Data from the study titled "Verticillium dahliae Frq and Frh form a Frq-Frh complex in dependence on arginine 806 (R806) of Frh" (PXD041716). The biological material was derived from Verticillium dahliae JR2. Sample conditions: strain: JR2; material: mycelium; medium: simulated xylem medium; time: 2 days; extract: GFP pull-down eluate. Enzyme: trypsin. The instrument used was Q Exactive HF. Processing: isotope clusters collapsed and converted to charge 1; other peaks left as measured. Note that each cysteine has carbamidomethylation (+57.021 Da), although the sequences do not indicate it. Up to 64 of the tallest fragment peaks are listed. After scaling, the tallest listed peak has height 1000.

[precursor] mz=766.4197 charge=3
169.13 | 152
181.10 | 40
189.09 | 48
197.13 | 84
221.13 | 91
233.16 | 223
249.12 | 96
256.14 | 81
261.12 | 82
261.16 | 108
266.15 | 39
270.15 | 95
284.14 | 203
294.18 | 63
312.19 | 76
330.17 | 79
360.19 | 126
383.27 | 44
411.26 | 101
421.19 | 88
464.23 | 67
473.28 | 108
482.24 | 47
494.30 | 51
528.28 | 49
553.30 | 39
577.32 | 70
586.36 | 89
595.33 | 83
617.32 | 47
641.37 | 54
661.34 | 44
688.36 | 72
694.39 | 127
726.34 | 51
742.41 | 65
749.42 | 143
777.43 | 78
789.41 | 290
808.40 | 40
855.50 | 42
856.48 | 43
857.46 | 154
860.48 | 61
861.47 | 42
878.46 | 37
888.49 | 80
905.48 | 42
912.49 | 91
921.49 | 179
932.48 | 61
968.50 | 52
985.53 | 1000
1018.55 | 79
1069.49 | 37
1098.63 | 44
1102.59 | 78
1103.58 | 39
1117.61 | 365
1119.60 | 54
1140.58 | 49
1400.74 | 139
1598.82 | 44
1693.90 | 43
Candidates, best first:
* TSVPYVLLYYIPVTANNELK [high]
Monoisotopic mass: 2296.2355 Da
Share of listed intensity explained: 39%
Cleavages seen: 7 of 19
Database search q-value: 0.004
Assignments: b2 (189.09), b3-H2O (270.15), int VPY (360.19), int IPVT (411.26), int PYVL (473.28), int LLYY (553.30), int PYVLL (586.36), y5 (617.32), y6 (688.36), b7-H2O (742.41), int PYVLLY (749.42), y7 (789.41), b8-H2O (855.50), y8 (888.49), y9-NH3 (968.50), y9 (985.53), b9-H2O (1018.55), y10 (1098.63)